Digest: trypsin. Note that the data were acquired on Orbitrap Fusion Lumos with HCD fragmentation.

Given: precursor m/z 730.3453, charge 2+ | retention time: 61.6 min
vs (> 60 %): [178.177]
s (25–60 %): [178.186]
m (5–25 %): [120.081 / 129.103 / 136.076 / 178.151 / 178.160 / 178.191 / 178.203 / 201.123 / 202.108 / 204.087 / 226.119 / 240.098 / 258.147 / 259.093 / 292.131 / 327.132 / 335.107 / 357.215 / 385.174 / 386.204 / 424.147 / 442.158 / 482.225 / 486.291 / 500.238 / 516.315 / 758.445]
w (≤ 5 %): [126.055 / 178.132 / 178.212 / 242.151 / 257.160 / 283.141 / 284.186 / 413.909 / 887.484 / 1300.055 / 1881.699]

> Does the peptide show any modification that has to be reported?
Yes. Modification entry: cyclisation to pyroglutamate on the N-terminus.

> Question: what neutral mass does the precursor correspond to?
Applying (m/z − 1.00728) × 2 yields 1458.676 Da.

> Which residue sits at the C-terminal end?
K = lysine.

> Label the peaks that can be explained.
516.315 (y4), 758.445 (y6 +LE), 887.484 (y7 +E), 240.098 (b2 +[Gln->pyro-Glu]-QQ), 327.132 (b3 +S), 442.158 (b4 +D), 129.103 (y1-H2O), 257.160 (y2-H2O), 258.147 (y2-NH3), 386.204 (y3-NH3), 424.147 (b4-H2O)

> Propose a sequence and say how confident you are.
[Gln->pyro-Glu]-QQSDMELEIQQK, firm, 99%

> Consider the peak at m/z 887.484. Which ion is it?
The peak at m/z 887.484 comes from y7, that is, the last 7 residues (ELEIQQK), charge 1+.

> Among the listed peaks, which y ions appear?
y4, y6 and y7.

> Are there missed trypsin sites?
No.

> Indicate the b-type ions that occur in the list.
b2, b3 and b4.